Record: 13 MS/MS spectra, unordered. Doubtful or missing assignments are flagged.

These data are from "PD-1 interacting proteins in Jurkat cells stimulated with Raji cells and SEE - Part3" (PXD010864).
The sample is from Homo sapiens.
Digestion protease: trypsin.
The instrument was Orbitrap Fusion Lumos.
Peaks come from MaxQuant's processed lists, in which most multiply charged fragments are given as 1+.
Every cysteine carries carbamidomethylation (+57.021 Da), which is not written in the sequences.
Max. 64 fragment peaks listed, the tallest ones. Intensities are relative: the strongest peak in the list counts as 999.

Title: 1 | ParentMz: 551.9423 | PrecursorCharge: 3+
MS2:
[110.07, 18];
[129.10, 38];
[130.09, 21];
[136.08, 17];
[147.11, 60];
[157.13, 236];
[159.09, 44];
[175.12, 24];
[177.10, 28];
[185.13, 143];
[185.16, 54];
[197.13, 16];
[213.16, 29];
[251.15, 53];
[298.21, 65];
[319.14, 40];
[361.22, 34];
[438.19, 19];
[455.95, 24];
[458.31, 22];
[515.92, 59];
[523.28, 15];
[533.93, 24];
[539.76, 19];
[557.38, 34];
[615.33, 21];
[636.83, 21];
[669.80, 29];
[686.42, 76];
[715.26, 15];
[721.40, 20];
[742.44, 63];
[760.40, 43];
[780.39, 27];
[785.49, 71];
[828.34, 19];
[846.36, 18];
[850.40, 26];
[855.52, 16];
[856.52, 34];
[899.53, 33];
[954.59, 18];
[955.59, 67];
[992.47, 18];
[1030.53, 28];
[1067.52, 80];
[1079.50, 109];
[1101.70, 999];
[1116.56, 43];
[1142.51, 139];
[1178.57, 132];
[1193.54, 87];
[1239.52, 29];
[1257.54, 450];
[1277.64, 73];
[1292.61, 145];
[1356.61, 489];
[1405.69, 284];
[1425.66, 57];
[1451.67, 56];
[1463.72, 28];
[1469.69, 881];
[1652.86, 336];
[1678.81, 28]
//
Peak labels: 157.13 (a2), 175.12 (y1), 185.13 (b2), 185.16 (internal LV-CO), 213.16 (internal LV), 298.21 (b3), 361.22 (y3), 669.80 (y12-H2O(2+)), 1142.51 (y10), 1178.57 (b11), 1193.54 (y11-CH4SO), 1239.52 (y11-H2O), 1257.54 (y11), 1292.61 (y12-CH4SO), 1356.61 (y12), 1405.69 (y13-CH4SO), 1451.67 (y13-H2O), 1469.69 (y13)
Matches:
#1 AILVDLEPGTM[Oxidation]DSVR plus a sodium ion in place of a proton (+21.982 Da), site not determined (probable)

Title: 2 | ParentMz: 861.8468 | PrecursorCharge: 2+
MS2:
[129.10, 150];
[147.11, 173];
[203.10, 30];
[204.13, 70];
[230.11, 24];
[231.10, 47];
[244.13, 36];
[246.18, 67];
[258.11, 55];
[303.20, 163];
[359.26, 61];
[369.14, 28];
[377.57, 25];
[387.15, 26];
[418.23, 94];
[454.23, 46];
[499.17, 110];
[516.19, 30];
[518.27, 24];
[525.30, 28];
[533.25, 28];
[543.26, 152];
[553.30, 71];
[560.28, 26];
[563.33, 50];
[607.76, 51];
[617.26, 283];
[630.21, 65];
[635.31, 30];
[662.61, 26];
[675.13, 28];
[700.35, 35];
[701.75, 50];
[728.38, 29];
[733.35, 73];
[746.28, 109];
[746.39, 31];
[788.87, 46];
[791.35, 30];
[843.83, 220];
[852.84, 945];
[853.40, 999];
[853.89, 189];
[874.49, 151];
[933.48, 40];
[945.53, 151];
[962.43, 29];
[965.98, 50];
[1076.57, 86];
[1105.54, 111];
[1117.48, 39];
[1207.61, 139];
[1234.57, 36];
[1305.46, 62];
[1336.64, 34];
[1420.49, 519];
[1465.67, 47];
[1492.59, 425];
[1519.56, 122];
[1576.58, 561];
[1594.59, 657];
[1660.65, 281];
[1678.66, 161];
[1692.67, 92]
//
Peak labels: 129.10 (y1-H2O), 147.11 (y1), 203.10 (a2), 204.13 (y2), 231.10 (b2), 303.20 (y3), 418.23 (y4), 607.76 (y11-H2O(2+)), 701.75 (b12-H2O(2+)), 852.84 (precursor-H2O(2+)), 1117.48 (y10), 1305.46 (b11), 1420.49 (b12), 1492.59 (y13), 1519.56 (b13), 1576.58 (b14)
Matches:
#1 TEMEDLMSSKDDVGK, carrying a calcium ion in place of two protons (+37.947 Da) at an undetermined site (unlikely)

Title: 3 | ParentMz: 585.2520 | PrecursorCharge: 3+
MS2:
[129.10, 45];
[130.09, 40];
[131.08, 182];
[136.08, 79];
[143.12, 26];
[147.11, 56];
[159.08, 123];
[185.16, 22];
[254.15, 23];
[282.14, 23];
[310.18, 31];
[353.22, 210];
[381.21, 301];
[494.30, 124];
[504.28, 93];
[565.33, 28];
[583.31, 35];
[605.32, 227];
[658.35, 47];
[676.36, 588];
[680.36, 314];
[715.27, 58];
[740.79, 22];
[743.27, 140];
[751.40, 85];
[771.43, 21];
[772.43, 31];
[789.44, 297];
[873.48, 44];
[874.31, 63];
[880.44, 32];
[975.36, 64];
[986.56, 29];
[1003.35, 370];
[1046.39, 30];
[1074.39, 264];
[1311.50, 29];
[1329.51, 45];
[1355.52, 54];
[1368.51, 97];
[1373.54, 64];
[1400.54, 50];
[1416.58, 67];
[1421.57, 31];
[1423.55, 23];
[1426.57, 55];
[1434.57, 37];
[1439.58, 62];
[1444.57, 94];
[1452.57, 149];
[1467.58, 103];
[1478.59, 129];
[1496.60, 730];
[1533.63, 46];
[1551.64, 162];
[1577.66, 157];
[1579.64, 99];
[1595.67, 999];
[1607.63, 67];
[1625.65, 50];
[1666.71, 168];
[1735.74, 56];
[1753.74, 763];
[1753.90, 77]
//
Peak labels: 129.10 (y1-H2O), 130.09 (y1-NH3), 131.08 (a2), 136.08 (Imm-Y), 147.11 (y1), 159.08 (b2), 310.18 (y2), 381.21 (y3), 583.31 (y5), 680.36 (y6), 715.27 (a7), 743.27 (b7), 751.40 (y7), 874.31 (b8), 880.44 (y8), 975.36 (a9), 1003.35 (b9), 1046.39 (a10), 1074.39 (b10), 1355.52 (b13-H2O), 1373.54 (b13), 1416.58 (a14), 1421.57 (y12-H2O), 1426.57 (b14-H2O), 1439.58 (y12), 1444.57 (b14), 1478.59 (y13-H2O), 1496.60 (y13), 1577.66 (y14-H2O), 1579.64 (a15), 1595.67 (y14), 1607.63 (b15), 1666.71 (y15), 1753.74 (precursor)
Matches:
#1 SAVGFNEMEAPTTAYK with a calcium ion in place of two protons (+37.947 Da) (unlocalised) (probable)

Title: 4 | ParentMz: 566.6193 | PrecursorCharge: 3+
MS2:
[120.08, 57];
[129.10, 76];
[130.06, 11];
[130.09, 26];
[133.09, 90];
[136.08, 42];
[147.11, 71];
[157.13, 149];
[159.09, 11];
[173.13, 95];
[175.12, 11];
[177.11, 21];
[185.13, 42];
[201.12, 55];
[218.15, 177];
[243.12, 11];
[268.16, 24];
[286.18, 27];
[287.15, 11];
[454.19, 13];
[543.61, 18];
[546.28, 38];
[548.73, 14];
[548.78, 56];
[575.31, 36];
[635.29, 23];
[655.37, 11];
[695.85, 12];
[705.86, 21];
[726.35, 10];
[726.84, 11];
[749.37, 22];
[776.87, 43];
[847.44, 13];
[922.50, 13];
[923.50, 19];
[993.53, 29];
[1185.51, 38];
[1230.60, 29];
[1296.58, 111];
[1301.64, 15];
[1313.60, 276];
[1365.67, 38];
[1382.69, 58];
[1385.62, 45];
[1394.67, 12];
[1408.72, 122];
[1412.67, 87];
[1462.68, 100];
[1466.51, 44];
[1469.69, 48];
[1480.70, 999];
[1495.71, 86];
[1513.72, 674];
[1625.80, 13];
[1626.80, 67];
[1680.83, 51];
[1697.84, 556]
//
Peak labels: 120.08 (Imm-F), 129.10 (y1-H2O), 130.09 (y1-NH3), 147.11 (y1), 157.13 (a2), 185.13 (b2), 201.12 (y2-NH3), 218.15 (y2), 268.16 (b3-H2O), 286.18 (b3), 1296.58 (y11-NH3), 1313.60 (y11), 1365.67 (b12), 1394.67 (y12-H2O), 1412.67 (y12), 1462.68 (b13-H2O), 1480.70 (b13), 1495.71 (y13-H2O), 1513.72 (y13), 1626.80 (y14), 1697.84 (precursor)
Matches:
#1 ALTVPELTQQVFDAK, carrying a calcium ion in place of two protons (+37.947 Da) at an undetermined site (probable)

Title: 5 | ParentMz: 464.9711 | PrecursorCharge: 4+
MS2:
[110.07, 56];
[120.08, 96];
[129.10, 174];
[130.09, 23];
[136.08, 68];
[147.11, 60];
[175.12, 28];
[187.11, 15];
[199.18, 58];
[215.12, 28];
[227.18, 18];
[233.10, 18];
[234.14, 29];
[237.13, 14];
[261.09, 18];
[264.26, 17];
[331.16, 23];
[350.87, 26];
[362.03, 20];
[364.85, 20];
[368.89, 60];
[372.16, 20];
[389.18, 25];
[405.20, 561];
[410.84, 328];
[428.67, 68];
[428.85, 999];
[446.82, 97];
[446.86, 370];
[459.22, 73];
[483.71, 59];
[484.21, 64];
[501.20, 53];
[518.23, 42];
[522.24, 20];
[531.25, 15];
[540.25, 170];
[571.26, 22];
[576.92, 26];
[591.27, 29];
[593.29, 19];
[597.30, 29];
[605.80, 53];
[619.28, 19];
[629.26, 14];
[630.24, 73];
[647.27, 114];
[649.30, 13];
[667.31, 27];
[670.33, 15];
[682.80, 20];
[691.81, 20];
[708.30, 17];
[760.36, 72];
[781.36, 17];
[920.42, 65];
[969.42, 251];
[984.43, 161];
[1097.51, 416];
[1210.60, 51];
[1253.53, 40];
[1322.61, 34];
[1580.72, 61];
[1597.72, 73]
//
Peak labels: 129.10 (y1-H2O), 130.09 (y1-NH3), 147.11 (y1), 234.14 (y2), 331.16 (y3-NH3), 372.16 (b3-NH3), 389.18 (b3), 459.22 (y4-NH3), 483.71 (y8-H2O(2+)), 484.21 (y8-NH3(2+)), 501.20 (b4-NH3), 518.23 (b4), 540.25 (y9-H2O(2+)), 591.27 (y5), 605.80 (y10(2+)), 619.28 (a5), 629.26 (b5-H2O), 630.24 (b5-NH3), 647.27 (b5), 670.33 (y11(2+)), 682.80 (b11-NH3(2+)), 760.36 (b6), 984.43 (y8), 1097.51 (y9), 1210.60 (y10), 1322.61 (y11-NH3), 1597.72 (y13)
Matches:
#1 KMEEEILLLEDQNSK, carrying a calcium ion in place of two protons (+37.947 Da) at an undetermined site (probable)

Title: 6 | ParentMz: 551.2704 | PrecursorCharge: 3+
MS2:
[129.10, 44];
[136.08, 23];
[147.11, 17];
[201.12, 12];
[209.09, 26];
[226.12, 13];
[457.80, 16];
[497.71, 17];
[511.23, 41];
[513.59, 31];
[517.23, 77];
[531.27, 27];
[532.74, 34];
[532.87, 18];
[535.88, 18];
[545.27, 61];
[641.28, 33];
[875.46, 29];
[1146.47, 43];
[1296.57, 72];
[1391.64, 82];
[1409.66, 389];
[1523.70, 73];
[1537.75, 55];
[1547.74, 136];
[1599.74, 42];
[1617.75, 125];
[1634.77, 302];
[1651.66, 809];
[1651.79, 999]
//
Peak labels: 129.10 (y1-H2O), 147.11 (y1), 201.12 (y2-NH3), 226.12 (b2-NH3), 497.71 (b8(2+)), 545.27 (precursor-H2O(3+)), 1296.57 (y11), 1391.64 (y12-H2O), 1409.66 (y12), 1537.75 (y13), 1651.79 (precursor)
Matches:
#1 NKLNDLEEALQQAK with a calcium ion in place of two protons (+37.947 Da); the site is not settled (possible)

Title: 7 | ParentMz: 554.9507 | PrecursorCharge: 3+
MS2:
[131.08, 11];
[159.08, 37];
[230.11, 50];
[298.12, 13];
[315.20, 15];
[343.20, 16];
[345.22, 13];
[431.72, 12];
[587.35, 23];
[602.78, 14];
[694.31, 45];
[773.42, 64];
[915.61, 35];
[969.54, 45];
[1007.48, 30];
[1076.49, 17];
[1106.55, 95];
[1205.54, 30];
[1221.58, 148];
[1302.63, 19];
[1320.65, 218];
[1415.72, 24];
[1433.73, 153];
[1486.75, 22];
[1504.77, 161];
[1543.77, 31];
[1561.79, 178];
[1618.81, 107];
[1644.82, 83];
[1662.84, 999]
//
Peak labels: 131.08 (a2), 159.08 (b2), 230.11 (b3), 315.20 (a4), 343.20 (b4), 345.22 (y3), 587.35 (y5), 602.78 (y11-NH3(2+)), 694.31 (b7), 773.42 (y7), 969.54 (y9), 1076.49 (b11), 1205.54 (b12), 1221.58 (y11), 1302.63 (y12-H2O), 1320.65 (y12), 1415.72 (y13-H2O), 1433.73 (y13), 1486.75 (y14-H2O), 1504.77 (y14), 1543.77 (y15-H2O), 1561.79 (y15), 1662.84 (precursor)
Matches:
#1 TGAIVDVPVGEELLGR, carrying a calcium ion in place of two protons (+37.947 Da) at an undetermined site (probable)

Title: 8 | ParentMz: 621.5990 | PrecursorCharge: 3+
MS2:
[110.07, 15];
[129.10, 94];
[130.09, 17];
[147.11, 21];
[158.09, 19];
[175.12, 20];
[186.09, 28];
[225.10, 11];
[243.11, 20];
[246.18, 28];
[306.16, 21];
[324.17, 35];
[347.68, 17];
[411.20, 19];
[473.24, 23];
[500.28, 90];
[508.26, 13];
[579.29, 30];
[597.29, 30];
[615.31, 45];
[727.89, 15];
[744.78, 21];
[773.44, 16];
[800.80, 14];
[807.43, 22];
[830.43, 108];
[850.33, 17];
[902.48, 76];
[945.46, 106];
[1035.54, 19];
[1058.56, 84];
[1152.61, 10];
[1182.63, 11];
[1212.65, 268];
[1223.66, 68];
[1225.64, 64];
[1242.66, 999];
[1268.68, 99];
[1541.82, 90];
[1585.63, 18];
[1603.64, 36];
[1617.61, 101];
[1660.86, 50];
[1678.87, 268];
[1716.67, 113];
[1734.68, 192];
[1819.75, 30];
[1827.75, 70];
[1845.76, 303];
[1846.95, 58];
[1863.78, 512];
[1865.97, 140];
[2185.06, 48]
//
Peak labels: 129.10 (y1-H2O), 130.09 (y1-NH3), 147.11 (y1), 246.18 (y2), 744.78 (b13(2+)), 800.80 (b14-NH3(2+)), 850.33 (b15-NH3(2+)), 1585.63 (y14-H2O), 1603.64 (y14), 1617.61 (b14), 1716.67 (b15), 1734.68 (y15)
Matches:
#1 KMEDSVGCLETAEEVK + a calcium ion in place of two protons (+37.947 Da) (site open) (possible)

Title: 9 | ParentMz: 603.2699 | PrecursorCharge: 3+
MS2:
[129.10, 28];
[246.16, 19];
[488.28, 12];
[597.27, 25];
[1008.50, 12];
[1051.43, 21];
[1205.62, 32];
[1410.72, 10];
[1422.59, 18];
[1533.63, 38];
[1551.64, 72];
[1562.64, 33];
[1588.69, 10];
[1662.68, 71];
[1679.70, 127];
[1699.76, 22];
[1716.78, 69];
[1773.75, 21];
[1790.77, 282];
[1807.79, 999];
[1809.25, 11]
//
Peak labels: 246.16 (y2), 488.28 (y4), 597.27 (precursor-H2O(3+)), 1422.59 (y11), 1533.63 (y12-H2O), 1551.64 (y12), 1562.64 (b12), 1662.68 (y13-NH3), 1679.70 (y13), 1807.79 (precursor)
Matches:
#1 KQELEEICHDLEAR with a calcium ion in place of two protons (+37.947 Da); the site is not settled (possible)

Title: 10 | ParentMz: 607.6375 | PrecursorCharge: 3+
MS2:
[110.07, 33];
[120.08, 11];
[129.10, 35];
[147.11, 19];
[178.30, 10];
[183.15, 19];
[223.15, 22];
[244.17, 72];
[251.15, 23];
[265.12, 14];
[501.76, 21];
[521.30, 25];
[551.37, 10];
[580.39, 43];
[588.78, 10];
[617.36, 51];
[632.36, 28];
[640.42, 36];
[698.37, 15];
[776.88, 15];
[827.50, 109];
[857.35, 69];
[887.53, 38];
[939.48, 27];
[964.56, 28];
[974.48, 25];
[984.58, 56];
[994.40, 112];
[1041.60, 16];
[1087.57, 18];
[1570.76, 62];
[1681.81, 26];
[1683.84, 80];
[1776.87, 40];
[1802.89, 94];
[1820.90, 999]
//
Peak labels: 110.07 (Imm-H), 223.15 (a2), 251.15 (b2), 617.36 (y5), 776.88 (y13-H2O(2+)), 827.50 (y7), 857.35 (b7), 964.56 (y8), 994.40 (b8), 1570.76 (y13), 1683.84 (y14), 1820.90 (precursor)
Matches:
#1 HLEINPDHPIVETLR + a calcium ion in place of two protons (+37.947 Da) (site open) (possible)

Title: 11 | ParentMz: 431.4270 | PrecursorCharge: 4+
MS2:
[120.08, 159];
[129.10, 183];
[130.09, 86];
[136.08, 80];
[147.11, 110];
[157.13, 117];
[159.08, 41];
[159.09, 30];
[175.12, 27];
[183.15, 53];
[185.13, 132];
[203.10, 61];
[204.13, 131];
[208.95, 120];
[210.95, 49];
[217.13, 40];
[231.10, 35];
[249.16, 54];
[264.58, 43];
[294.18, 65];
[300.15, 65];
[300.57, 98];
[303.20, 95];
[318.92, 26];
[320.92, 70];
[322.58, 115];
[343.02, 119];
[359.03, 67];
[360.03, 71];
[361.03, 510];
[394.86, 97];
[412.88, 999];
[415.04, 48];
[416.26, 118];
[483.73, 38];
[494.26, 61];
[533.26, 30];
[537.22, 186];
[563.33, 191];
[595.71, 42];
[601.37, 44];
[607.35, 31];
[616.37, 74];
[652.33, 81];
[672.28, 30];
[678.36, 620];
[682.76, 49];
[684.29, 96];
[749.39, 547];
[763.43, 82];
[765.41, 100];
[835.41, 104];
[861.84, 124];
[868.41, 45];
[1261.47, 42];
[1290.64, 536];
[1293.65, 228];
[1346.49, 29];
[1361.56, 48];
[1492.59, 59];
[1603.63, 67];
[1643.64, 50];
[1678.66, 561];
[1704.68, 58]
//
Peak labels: 129.10 (y1-H2O), 130.09 (y1-NH3), 147.11 (y1), 203.10 (a2), 204.13 (y2), 231.10 (b2), 303.20 (y3), 483.73 (y9(2+)), 533.26 (y5), 672.28 (y12-H2O(2+)), 835.41 (y8), 861.84 (precursor(2+)), 1361.56 (y12), 1492.59 (y13), 1603.63 (y14-H2O)
Matches:
#1 TEMEDLMSSKDDVGK with a calcium ion in place of two protons (+37.947 Da) (unlocalised) (possible)

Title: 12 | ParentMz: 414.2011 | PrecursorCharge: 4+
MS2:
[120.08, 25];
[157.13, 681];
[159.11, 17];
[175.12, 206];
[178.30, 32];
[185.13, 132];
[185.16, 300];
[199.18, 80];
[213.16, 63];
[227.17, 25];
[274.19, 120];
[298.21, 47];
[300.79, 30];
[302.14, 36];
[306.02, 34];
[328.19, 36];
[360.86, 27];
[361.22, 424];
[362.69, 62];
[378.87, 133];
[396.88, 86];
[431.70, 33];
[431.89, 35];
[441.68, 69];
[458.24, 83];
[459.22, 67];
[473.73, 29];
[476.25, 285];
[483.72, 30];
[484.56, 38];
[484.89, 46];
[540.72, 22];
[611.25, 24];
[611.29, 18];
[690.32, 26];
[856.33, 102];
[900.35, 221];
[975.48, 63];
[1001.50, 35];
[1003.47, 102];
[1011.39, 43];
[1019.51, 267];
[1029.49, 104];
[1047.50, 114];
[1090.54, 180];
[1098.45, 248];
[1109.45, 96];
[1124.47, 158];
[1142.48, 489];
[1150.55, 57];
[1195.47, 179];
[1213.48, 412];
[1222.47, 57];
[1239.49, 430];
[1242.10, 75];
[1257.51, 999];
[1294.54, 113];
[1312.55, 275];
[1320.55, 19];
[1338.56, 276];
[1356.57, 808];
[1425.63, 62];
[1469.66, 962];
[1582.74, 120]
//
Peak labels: 157.13 (a2), 175.12 (y1), 185.13 (b2), 185.16 (internal LV-CO), 199.18 (internal IL-CO), 213.16 (internal LV), 227.17 (internal IL), 274.19 (y2), 298.21 (b3), 328.19 (internal LVD), 361.22 (y3), 458.24 (y4-H2O), 459.22 (y4-NH3), 476.25 (y4), 690.32 (y6-H2O), 1011.39 (y9-H2O), 1019.51 (a10), 1029.49 (b10-H2O), 1047.50 (b10), 1124.47 (y10-H2O), 1142.48 (y10), 1239.49 (y11-H2O), 1257.51 (y11), 1338.56 (y12-H2O), 1356.57 (y12), 1469.66 (y13), 1582.74 (y14)
Matches:
#1 AILVDLEPGTMDSVR and a calcium ion in place of two protons (+37.947 Da), position not fixed by the fragments (probable)

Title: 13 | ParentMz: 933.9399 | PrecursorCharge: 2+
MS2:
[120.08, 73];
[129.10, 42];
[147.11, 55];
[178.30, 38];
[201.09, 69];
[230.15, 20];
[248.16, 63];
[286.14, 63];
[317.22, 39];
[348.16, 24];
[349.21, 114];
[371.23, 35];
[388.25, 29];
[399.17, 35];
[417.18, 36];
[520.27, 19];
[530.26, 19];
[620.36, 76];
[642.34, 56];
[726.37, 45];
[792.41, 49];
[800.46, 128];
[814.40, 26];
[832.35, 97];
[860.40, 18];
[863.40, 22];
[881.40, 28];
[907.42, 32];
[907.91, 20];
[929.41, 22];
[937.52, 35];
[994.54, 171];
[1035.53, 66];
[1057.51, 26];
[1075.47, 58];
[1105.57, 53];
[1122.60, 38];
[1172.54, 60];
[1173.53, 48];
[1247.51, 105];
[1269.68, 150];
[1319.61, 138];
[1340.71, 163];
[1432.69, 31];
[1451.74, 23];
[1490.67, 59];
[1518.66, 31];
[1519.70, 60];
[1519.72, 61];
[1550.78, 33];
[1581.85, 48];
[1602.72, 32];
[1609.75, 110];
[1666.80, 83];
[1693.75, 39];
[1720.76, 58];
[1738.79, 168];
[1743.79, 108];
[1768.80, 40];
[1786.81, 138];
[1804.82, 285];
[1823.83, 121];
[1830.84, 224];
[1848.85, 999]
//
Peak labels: 120.08 (Imm-F), 129.10 (y1-H2O), 147.11 (y1), 201.09 (b2), 230.15 (y2-H2O), 248.16 (y2), 348.16 (b3), 349.21 (y3), 417.18 (b4-H2O), 530.26 (b5-H2O), 620.36 (y6), 792.41 (y8), 832.35 (b7), 860.40 (y16-H2O(2+)), 1035.53 (y10), 1075.47 (b9), 1172.54 (y11), 1247.51 (b11), 1319.61 (y12), 1432.69 (y13), 1490.67 (a14), 1518.66 (b14), 1519.72 (y14), 1666.80 (y15), 1720.76 (b16)
Matches:
#1 EAFSLFDKDGDGTITTK, carrying a sodium ion in place of a proton (+21.982 Da) at an undetermined site (probable)